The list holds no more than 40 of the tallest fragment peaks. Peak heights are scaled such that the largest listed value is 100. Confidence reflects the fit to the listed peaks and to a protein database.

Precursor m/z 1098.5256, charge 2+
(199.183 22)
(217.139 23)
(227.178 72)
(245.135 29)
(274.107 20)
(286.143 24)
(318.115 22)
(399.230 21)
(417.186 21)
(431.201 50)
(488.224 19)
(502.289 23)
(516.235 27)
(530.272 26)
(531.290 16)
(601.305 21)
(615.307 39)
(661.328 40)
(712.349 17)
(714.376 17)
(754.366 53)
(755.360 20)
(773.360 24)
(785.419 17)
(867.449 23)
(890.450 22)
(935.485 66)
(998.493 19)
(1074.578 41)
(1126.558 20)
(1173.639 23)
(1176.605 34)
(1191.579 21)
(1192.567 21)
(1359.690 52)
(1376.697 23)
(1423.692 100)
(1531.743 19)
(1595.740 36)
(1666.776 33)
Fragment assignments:
y6: 754.366
y7 +I: 867.449
y8 +M: 998.493
y9 +Q: 1126.558
y12 +PAE: 1423.692
y12++: 712.349
y14 +GD: 1595.740
y15 +A: 1666.776
b2 +LM: 245.135
b4 +AD: 431.201
b5 +V: 530.272
b6 +A: 601.305
b8 +GD: 773.360
y4-CH4SO: 502.289
y12-CH4SO: 1359.690
y14-CH4SO: 1531.743
a2: 217.139
int(ADV): 286.143
int(MAD): 318.115
int(MADV): 417.186
Putative IDs: {"LMADVAGDPAEQMISTMM[Oxidation]LR": 0.55, "LMADVAGDPAEQMISTM[Oxidation]MLR": 0.35}
Neutral mass: 2195.037 Da

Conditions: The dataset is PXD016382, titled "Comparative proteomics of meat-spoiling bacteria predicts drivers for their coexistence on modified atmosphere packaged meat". The protease here was trypsin. Fragmentation was carried out by HCD, with Q Exactive HF-X as the instrument.